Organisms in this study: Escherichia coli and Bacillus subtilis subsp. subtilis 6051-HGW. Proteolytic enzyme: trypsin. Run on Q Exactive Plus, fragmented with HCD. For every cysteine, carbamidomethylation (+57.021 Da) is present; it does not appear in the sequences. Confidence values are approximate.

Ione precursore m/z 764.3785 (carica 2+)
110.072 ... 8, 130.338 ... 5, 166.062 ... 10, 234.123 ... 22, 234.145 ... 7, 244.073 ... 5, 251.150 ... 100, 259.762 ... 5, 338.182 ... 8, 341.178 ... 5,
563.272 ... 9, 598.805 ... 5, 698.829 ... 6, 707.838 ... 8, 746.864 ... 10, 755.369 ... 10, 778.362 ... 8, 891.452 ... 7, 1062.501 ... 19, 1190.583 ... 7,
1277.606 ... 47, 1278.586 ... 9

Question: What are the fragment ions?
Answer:
y(2) +SK: 234.145
y(5) +TNN: 563.272
y(7) +SQ: 778.362
y(8) +L: 891.452
y(10) +GN: 1062.501
y(11) +Q: 1190.583
y(12) +S: 1277.606
y(13)++ +H: 707.838
b(2) +LH: 251.150
b(3) +S: 338.182
y(13)-H2O++: 698.829
prec-H2O++: 755.369
Imm-H: 110.072

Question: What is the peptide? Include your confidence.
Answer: LHSQGNLSQTNNSK, almost certain

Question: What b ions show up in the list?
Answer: b2 and b3.